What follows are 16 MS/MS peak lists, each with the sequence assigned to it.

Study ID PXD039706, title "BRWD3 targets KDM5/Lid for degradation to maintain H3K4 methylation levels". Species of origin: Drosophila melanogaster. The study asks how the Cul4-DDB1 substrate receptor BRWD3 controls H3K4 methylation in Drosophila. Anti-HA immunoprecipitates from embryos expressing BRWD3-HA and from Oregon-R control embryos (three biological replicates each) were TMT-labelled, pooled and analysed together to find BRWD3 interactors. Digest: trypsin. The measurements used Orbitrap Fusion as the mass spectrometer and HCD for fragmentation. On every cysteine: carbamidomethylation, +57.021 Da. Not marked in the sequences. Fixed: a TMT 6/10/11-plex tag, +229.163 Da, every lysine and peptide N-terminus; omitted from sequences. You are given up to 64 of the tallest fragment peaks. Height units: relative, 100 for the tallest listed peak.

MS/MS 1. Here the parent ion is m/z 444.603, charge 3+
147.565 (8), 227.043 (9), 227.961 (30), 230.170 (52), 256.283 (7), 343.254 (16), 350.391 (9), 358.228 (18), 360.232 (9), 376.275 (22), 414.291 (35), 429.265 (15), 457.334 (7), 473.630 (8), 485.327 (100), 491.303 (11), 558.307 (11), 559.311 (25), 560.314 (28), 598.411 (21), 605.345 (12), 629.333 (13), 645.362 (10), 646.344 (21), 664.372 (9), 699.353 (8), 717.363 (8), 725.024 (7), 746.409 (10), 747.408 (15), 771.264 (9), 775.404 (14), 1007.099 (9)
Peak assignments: 230.170 (intact tag) | 343.254 (b(1)+) | 376.275 (y(1)+) | 414.291 (b(2)+) | 457.334 (a(3)+) | 485.327 (b(3)+) | 491.303 (y(2)+) | 598.411 (b(4)+) | 605.345 (y(3)+) | 717.363 (y(4)-NH3+)
Top hit: LAALENDK - very high
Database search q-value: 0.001
From protein: Spectrin alpha chain (alpha-Spec, P13395)
Taxon: Drosophila melanogaster

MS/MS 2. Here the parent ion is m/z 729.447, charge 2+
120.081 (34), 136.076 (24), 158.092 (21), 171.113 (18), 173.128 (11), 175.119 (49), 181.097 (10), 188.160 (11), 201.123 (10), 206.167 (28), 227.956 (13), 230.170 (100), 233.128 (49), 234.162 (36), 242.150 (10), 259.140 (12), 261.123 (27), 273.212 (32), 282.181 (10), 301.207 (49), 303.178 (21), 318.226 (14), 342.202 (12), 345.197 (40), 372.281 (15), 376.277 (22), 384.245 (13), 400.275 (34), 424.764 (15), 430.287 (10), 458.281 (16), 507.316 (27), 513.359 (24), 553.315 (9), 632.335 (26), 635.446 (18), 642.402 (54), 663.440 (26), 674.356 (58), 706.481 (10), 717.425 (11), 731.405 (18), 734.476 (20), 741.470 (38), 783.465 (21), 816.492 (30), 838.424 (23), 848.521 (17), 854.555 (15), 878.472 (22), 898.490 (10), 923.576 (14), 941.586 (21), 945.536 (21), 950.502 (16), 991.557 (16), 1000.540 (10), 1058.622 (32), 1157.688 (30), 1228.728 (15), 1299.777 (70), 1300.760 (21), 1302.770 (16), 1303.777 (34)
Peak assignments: 158.092 (y(1)-NH3+) | 175.119 (y(1)+) | 230.170 (intact tag) | 259.140 (y(2)-NH3+) | 273.212 (a(1)+) | 301.207 (b(1)+) | 342.202 (int VIE) | 372.281 (a(2)+) | 400.275 (b(2)+) | 513.359 (b(3)+) | 642.402 (b(4)+) | 717.425 (y(6)+) | 741.470 (b(5)+) | 816.492 (y(7)+) | 854.555 (b(6)+) | 923.576 (b(7)-H2O+) | 941.586 (b(7)+) | 945.536 (y(8)+) | 1058.622 (y(9)+) | 1157.688 (y(10)+)
Top hit: AVIEVLSLQTR - very high
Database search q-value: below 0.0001

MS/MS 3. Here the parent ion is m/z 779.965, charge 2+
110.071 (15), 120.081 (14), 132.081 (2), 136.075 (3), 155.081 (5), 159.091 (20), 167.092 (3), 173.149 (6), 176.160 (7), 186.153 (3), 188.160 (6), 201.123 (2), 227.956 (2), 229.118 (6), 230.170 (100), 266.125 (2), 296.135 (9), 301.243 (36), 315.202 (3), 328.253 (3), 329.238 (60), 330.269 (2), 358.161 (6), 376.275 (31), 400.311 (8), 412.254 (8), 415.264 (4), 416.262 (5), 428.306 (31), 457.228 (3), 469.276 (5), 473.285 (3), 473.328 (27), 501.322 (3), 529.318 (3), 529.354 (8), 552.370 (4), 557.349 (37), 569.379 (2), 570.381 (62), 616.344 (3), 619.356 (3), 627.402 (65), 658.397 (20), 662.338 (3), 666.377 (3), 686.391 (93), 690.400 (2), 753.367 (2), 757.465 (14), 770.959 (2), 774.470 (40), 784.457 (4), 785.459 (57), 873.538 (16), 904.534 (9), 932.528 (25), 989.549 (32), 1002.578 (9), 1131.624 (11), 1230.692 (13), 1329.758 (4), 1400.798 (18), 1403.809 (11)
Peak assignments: 120.081 (immonium F) | 155.081 (int GP) | 201.123 (int VE-CO) | 229.118 (int VE) | 230.170 (intact tag) | 301.243 (a(1)+) | 329.238 (b(1)+) | 358.161 (int VEE) | 376.275 (y(1)+) | 400.311 (a(2)+) | 428.306 (b(2)+) | 457.228 (int VEEV) | 473.328 (y(2)+) | 529.354 (a(3)+) | 552.370 (y(3)-H2O+) | 557.349 (b(3)+) | 570.381 (y(3)+) | 627.402 (y(4)+) | 658.397 (a(4)+) | 686.391 (b(4)+) | 757.465 (a(5)+) | 770.959 (precursor-H2O++) | 774.470 (y(5)+) | 785.459 (b(5)+) | 873.538 (y(6)+) | 904.534 (a(6)+) | 932.528 (b(6)+) | 989.549 (b(7)+) | 1002.578 (y(7)+) | 1131.624 (y(8)+) | 1230.692 (y(9)+)
Top hit: VVEEVFGPPK - very high
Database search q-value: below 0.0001

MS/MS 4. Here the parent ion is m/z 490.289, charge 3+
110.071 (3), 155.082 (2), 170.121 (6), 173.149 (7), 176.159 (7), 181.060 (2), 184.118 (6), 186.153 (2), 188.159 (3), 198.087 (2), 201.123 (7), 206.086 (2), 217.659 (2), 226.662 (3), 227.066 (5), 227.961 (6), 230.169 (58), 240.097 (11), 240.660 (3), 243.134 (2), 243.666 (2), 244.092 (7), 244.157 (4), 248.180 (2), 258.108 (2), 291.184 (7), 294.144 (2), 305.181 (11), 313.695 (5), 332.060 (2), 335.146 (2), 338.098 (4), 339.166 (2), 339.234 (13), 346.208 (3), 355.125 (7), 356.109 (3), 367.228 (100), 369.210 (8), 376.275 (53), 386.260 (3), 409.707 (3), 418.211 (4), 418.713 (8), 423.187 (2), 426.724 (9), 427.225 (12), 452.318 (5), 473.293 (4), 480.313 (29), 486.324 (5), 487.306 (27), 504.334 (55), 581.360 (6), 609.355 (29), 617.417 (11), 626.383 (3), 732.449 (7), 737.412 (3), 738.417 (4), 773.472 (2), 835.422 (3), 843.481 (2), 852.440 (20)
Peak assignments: 110.071 (immonium H) | 184.118 (b(1)++) | 230.169 (intact tag) | 240.097 (int EQ-H2O) | 240.660 (b(2)++) | 243.134 (int IE) | 244.092 (int QD) | 244.157 (y(2)-NH3++) | 258.108 (int EQ) | 305.181 (b(3)++) | 339.234 (a(1)+) | 367.228 (b(1)+) | 369.210 (b(4)++) | 376.275 (y(1)+) | 418.211 (b(5)-NH3++) | 426.724 (b(5)++) | 452.318 (a(2)+) | 480.313 (b(2)+) | 486.324 (y(2)-H2O+) | 487.306 (y(2)-NH3+) | 504.334 (y(2)+) | 581.360 (a(3)+) | 609.355 (b(3)+) | 617.417 (y(3)+) | 732.449 (y(4)+) | 737.412 (b(4)+) | 843.481 (y(5)-NH3+) | 852.440 (b(5)+)
Top hit: HIEQDLQK - very high
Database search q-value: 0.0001
From protein: Short stop, isoform H (shot, A1Z9J3)
Taxon: Drosophila melanogaster

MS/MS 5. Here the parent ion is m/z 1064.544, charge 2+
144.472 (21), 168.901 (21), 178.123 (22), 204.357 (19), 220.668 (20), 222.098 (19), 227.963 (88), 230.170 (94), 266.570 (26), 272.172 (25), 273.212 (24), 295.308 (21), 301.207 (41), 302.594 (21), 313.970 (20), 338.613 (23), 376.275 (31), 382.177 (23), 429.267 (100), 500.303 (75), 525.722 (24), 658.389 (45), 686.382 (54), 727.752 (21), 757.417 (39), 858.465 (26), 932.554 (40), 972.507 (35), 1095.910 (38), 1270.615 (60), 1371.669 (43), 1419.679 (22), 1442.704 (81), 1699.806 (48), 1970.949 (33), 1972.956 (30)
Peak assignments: 230.170 (intact tag) | 272.172 (y(2)+) | 273.212 (a(1)+) | 301.207 (b(1)+) | 429.267 (b(2)+) | 500.303 (b(3)+) | 658.389 (a(4)+) | 686.382 (b(4)+) | 757.417 (b(5)+) | 858.465 (b(6)+) | 972.507 (b(8)+) | 1270.615 (y(14)+) | 1371.669 (y(15)+) | 1442.704 (y(16)+) | 1699.806 (y(18)+)
Top hit: AQAWATGGPSTTGPVGGMPR - high
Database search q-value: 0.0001

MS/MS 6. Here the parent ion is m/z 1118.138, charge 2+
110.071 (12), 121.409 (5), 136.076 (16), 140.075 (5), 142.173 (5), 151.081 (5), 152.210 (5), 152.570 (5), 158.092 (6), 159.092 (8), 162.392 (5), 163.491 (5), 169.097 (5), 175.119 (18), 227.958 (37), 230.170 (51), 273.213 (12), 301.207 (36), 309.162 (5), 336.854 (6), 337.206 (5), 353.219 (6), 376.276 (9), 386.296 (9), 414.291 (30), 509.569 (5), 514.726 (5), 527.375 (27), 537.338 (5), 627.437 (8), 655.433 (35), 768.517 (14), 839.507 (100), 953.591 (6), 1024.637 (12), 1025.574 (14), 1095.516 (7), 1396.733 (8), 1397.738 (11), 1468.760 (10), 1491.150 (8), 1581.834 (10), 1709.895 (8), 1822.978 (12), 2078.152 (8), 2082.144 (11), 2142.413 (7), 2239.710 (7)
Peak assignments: 158.092 (y(1)-NH3+) | 175.119 (y(1)+) | 230.170 (intact tag) | 273.213 (a(1)+) | 301.207 (b(1)+) | 353.219 (int PLAA) | 386.296 (a(2)+) | 414.291 (b(2)+) | 527.375 (b(3)+) | 537.338 (int PLAAAL) | 627.437 (a(4)+) | 655.433 (b(4)+) | 768.517 (b(5)+) | 839.507 (y(8)+) | 953.591 (b(7)+) | 1024.637 (b(8)+) | 1025.574 (y(10)+)
Top hit: ALLQLANAADADPLAAALQR - very high
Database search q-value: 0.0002

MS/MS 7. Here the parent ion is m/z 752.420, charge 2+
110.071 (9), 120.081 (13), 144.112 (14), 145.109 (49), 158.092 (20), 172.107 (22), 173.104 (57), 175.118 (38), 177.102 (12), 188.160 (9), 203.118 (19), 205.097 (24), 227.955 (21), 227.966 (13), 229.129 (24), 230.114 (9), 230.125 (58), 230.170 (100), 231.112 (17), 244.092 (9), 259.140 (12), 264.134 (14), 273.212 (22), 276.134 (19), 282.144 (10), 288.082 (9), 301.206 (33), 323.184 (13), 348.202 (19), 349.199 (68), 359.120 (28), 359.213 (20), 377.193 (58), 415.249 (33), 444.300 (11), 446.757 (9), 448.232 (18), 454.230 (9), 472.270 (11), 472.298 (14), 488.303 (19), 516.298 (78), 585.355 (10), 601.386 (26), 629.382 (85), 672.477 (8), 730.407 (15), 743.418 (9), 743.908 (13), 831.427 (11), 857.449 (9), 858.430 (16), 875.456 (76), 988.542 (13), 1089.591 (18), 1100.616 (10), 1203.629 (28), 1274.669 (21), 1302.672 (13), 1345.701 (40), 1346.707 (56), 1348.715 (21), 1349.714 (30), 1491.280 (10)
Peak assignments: 158.092 (y(1)-NH3+) | 175.118 (y(1)+) | 230.170 (intact tag) | 259.140 (y(2)-NH3+) | 273.212 (a(1)+) | 301.206 (b(1)+) | 415.249 (b(2)+) | 488.303 (a(3)+) | 516.298 (b(3)+) | 601.386 (a(4)+) | 629.382 (b(4)+) | 743.418 (precursor-H2O++) | 743.908 (precursor-NH3++) | 857.449 (y(8)-H2O+) | 858.430 (y(8)-NH3+) | 875.456 (y(8)+) | 988.542 (y(9)+) | 1089.591 (y(10)+) | 1100.616 (b(9)+) | 1203.629 (y(11)+)
Top hit: ANTLPTTATQTR - very high
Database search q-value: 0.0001

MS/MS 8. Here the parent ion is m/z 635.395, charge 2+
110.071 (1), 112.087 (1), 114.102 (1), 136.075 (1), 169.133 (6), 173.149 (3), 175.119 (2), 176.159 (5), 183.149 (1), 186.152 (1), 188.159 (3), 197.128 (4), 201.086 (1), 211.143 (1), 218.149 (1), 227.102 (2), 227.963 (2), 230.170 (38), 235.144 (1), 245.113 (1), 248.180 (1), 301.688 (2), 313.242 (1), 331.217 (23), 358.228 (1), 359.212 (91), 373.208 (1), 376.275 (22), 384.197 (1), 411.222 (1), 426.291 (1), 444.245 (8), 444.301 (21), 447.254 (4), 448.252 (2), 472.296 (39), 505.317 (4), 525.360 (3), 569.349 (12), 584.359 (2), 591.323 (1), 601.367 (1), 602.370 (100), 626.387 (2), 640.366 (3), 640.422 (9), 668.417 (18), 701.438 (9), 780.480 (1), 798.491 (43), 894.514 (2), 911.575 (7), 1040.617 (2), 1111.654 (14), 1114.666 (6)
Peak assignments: 169.133 (int PV-CO) | 183.149 (int IP-CO) | 197.128 (int PV) | 211.143 (int IP) | 227.102 (int PE) | 230.170 (intact tag) | 331.217 (a(1)+) | 359.212 (b(1)+) | 376.275 (y(1)+) | 444.301 (a(2)+) | 472.296 (b(2)+) | 505.317 (y(2)+) | 569.349 (b(3)+) | 584.359 (y(3)-H2O+) | 602.370 (y(3)+) | 626.387 (precursor-H2O++) | 640.422 (a(4)+) | 668.417 (b(4)+) | 701.438 (y(4)+) | 780.480 (y(5)-H2O+) | 798.491 (y(5)+) | 894.514 (b(6)+) | 911.575 (y(6)+)
Top hit: EIPVPEK - very high
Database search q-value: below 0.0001
From protein: LD27203p (Vajk4, Q7K0W4)
Taxon: Drosophila melanogaster

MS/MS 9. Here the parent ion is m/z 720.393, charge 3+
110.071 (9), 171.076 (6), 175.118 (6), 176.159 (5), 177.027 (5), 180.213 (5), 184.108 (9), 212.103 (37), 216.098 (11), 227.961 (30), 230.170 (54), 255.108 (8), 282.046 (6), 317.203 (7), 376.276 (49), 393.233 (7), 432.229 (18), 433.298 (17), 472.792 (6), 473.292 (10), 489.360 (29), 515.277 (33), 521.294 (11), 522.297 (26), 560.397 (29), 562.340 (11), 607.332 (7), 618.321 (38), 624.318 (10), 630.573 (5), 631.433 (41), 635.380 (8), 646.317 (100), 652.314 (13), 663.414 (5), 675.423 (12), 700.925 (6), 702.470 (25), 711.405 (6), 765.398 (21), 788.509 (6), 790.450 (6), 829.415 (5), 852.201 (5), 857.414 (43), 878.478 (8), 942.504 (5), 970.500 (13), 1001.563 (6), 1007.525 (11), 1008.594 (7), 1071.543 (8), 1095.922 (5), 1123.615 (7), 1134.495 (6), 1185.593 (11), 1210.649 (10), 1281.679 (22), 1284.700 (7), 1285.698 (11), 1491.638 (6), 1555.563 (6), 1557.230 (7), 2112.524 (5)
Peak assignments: 230.170 (intact tag) | 376.276 (y(1)+) | 489.360 (y(2)+) | 515.277 (b(4)+) | 560.397 (y(3)+) | 618.321 (a(5)+) | 631.433 (y(4)+) | 646.317 (b(5)+) | 702.470 (y(5)+) | 829.415 (a(7)+) | 857.414 (b(7)+) | 942.504 (a(8)+) | 970.500 (b(8)+) | 1071.543 (b(9)+) | 1185.593 (b(10)+)
Top hit: GGNGMPNITNGNTAAALK - very high
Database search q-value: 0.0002
From protein: Trailer hitch, isoform H (tral, M9PF20)
Taxon: Drosophila melanogaster

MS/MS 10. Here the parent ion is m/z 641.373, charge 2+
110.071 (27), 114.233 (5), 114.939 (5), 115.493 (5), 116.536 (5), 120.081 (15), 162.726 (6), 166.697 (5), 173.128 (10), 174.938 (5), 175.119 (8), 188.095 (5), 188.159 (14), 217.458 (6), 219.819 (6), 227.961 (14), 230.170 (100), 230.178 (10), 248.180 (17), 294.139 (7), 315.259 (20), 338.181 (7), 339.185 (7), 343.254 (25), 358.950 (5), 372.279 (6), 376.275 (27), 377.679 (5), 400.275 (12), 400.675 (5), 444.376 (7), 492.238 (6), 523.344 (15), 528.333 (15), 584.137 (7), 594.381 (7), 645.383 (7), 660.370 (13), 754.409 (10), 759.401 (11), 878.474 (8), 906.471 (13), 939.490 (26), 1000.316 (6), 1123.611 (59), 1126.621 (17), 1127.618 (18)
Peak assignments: 120.081 (immonium F) | 230.170 (intact tag) | 315.259 (a(1)+) | 343.254 (b(1)+) | 372.279 (a(2)+) | 376.275 (y(1)+) | 400.275 (b(2)+) | 523.344 (y(2)+) | 528.333 (b(3)+) | 594.381 (y(3)+) | 754.409 (y(4)+) | 759.401 (b(5)+) | 878.474 (a(6)+) | 906.471 (b(6)+) | 939.490 (y(6)+)
Top hit: LGQCAFK - very high
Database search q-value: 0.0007
From protein: Tequila, isoform G (teq, Q9VSU2)
Taxon: Drosophila melanogaster

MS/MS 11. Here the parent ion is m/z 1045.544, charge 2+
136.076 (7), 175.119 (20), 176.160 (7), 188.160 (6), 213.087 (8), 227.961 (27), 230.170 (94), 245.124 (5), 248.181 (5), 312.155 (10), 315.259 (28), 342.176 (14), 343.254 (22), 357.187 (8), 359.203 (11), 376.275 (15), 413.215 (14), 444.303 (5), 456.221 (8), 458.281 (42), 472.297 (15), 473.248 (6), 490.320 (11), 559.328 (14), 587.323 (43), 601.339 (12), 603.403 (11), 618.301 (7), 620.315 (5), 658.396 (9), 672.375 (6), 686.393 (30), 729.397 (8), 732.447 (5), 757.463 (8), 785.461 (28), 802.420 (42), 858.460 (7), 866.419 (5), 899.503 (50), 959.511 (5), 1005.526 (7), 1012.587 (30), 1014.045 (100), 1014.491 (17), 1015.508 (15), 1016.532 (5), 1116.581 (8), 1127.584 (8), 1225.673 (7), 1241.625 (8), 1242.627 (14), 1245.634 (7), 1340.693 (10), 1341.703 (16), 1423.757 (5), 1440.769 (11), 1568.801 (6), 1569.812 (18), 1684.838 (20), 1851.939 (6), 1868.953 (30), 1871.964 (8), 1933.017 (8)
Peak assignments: 175.119 (y(1)+) | 230.170 (intact tag) | 245.124 (y(2)-NH3+) | 312.155 (int PDV) | 315.259 (a(1)+) | 342.176 (y(3)-NH3+) | 343.254 (b(1)+) | 359.203 (y(3)+) | 456.221 (y(4)-NH3+) | 458.281 (b(2)+) | 473.248 (y(4)+) | 559.328 (a(3)+) | 587.323 (b(3)+) | 620.315 (y(5)+) | 658.396 (a(4)+) | 686.393 (b(4)+) | 757.463 (a(5)+) | 785.461 (b(5)+) | 802.420 (y(7)-CH4SO+) | 866.419 (y(7)+) | 899.503 (b(6)+) | 1012.587 (b(7)+) | 1127.584 (y(10)-CH4SO+) | 1241.625 (y(11)-CH4SO+) | 1340.693 (y(12)-CH4SO+) | 1341.703 (y(12)-CH4SO+ isotope) | 1568.801 (y(14)-CH4SO+)
Top hit: IDEVVNIPDVM[Oxidation]FNPSR - very high
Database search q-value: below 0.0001
From protein: Chorion peroxidase (Pxt, Q9VEG6)
Taxon: Drosophila melanogaster

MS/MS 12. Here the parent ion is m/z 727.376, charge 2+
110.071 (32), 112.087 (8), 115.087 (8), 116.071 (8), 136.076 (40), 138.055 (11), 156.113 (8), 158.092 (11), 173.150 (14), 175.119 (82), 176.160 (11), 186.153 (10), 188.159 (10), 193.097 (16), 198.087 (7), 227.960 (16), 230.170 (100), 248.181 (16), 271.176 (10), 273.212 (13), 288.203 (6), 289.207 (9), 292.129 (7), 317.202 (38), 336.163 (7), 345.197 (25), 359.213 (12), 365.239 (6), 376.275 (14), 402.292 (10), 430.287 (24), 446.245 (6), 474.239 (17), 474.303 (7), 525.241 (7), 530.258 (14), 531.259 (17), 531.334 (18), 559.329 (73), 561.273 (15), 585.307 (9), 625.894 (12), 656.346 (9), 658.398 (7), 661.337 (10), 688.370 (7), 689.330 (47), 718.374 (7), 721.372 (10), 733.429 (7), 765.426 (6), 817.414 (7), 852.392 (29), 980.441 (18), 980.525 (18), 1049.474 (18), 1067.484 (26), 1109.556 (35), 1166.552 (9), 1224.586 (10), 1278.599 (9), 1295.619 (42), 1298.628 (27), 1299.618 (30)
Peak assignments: 112.087 (immonium R-NH3) | 136.076 (immonium Y) | 158.092 (y(1)-NH3+) | 175.119 (y(1)+) | 230.170 (intact tag) | 271.176 (y(2)-NH3+) | 288.203 (y(2)+) | 292.129 (int QY) | 317.202 (a(1)+) | 345.197 (b(1)+) | 446.245 (a(2)+) | 474.239 (b(2)+) | 474.303 (y(4)+) | 561.273 (b(3)+) | 661.337 (a(4)+) | 689.330 (b(4)+) | 718.374 (precursor-H2O++) | 765.426 (y(6)+) | 852.392 (b(5)+) | 1049.474 (b(7)-H2O+) | 1067.484 (b(7)+) | 1109.556 (y(9)+) | 1166.552 (b(8)+)
Top hit: DESQYQSVIR - very high
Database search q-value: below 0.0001

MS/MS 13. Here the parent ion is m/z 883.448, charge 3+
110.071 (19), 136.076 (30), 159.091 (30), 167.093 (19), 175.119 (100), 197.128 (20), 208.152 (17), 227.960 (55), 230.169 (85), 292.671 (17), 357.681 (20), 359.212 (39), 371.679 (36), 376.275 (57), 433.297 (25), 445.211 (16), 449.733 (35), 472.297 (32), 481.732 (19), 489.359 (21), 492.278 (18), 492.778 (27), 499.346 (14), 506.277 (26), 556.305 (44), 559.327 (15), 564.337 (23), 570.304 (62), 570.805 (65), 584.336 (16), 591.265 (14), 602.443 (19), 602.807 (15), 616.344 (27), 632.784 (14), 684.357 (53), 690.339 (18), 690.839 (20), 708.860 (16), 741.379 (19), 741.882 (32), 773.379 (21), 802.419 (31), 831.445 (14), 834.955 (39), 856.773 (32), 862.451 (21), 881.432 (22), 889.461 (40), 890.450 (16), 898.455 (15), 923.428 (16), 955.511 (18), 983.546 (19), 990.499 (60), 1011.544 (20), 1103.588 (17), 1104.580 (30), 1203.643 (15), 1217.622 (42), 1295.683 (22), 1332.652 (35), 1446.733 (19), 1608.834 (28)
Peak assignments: 159.091 (immonium W) | 175.119 (y(1)+) | 230.169 (intact tag) | 481.732 (b(6)++) | 584.336 (b(3)-CH4SO+) | 616.344 (y(5)+) | 773.379 (b(11)++) | 802.419 (y(6)+) | 889.461 (y(7)+) | 898.455 (b(6)-CH4SO+) | 990.499 (y(8)+) | 1011.544 (b(7)-CH4SO+) | 1103.588 (y(9)+) | 1217.622 (y(10)+) | 1332.652 (y(11)+)
Top hit: M[Oxidation]RDEGQLQIDNLTSWQLAER - high
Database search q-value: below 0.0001
From protein: Tiggrin (Tig, Q9VMD9)
Taxon: Drosophila melanogaster

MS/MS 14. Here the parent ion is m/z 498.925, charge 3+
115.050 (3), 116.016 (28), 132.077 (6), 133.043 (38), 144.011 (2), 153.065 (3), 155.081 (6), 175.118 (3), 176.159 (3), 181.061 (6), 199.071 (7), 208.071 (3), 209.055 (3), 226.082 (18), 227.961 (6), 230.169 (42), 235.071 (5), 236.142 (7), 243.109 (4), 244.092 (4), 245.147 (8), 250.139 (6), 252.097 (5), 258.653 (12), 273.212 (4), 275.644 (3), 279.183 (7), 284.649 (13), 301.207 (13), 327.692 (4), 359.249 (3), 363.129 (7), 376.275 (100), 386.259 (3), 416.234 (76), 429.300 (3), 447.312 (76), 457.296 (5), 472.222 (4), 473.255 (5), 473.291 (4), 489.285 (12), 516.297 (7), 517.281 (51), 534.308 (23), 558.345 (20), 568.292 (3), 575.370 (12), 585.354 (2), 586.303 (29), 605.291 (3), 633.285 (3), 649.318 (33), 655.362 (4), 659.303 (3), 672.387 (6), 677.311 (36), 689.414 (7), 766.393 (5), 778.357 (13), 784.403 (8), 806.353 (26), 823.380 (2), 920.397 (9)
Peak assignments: 133.043 (immonium C(cam)) | 226.082 (int EN-H2O) | 230.169 (intact tag) | 243.109 (int NQ) | 244.092 (int EN) | 273.212 (a(1)+) | 301.207 (b(1)+) | 359.249 (y(1)-NH3+) | 376.275 (y(1)+) | 416.234 (b(2)+) | 429.300 (y(2)-H2O+) | 447.312 (y(2)+) | 489.285 (a(3)+) | 517.281 (b(3)+) | 558.345 (y(3)-NH3+) | 575.370 (y(3)+) | 649.318 (a(4)+) | 659.303 (b(4)-H2O+) | 672.387 (y(4)-NH3+) | 677.311 (b(4)+) | 689.414 (y(4)+) | 778.357 (a(5)+) | 806.353 (b(5)+) | 920.397 (b(6)+)
Top hit: ADTCENQAK - very high
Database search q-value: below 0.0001
From protein: Tropomyosin-2 (Tm2, P09491)
Taxon: Drosophila melanogaster

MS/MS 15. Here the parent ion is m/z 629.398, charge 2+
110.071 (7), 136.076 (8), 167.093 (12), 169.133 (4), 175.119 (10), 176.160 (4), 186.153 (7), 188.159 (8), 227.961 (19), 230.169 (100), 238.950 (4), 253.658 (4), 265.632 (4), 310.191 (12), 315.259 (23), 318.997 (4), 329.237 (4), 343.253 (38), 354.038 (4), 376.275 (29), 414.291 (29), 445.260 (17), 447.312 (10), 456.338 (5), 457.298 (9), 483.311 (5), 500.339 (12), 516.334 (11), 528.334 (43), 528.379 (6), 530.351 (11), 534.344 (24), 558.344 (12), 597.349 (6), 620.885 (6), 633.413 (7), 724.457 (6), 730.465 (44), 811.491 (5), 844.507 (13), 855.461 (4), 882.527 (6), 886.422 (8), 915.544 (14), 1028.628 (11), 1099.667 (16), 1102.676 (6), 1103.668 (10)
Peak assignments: 230.169 (intact tag) | 315.259 (a(1)+) | 343.253 (b(1)+) | 376.275 (y(1)+) | 414.291 (b(2)+) | 447.312 (y(2)+) | 500.339 (a(3)+) | 516.334 (y(3)-H2O+) | 528.334 (b(3)+) | 534.344 (y(3)+) | 620.885 (precursor-NH3++) | 633.413 (y(4)+) | 724.457 (b(5)+) | 730.465 (y(5)+) | 811.491 (b(6)+) | 844.507 (y(6)+) | 882.527 (b(7)+) | 915.544 (y(7)+)
Top hit: LANPVSAK - very high
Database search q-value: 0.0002
From protein: SD16537p (rictor, Q7YU91)
Taxon: Drosophila melanogaster

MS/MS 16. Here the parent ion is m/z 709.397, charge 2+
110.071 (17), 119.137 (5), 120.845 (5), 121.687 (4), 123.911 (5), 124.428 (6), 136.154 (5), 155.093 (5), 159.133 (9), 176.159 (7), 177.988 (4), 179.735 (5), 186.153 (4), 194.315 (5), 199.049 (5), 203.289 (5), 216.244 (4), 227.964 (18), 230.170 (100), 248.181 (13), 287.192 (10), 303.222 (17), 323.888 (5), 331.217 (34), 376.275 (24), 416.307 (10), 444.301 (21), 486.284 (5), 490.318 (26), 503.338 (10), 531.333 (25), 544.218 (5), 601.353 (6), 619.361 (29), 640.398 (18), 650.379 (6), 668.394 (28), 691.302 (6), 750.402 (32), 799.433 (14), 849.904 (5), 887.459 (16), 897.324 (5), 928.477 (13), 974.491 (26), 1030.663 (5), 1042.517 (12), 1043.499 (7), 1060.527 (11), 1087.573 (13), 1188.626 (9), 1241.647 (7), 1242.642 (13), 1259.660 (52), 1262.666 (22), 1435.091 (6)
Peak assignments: 110.071 (immonium H) | 230.170 (intact tag) | 303.222 (a(1)+) | 331.217 (b(1)+) | 376.275 (y(1)+) | 416.307 (a(2)+) | 444.301 (b(2)+) | 490.318 (y(2)+) | 503.338 (a(3)+) | 531.333 (b(3)+) | 601.353 (y(3)-H2O+) | 619.361 (y(3)+) | 640.398 (a(4)+) | 650.379 (b(4)-H2O+) | 668.394 (b(4)+) | 750.402 (y(4)+) | 799.433 (b(5)+) | 887.459 (y(5)+) | 928.477 (b(6)+) | 974.491 (y(6)+) | 1042.517 (b(7)+) | 1087.573 (y(7)+)
Top hit: TISHMENK - very high
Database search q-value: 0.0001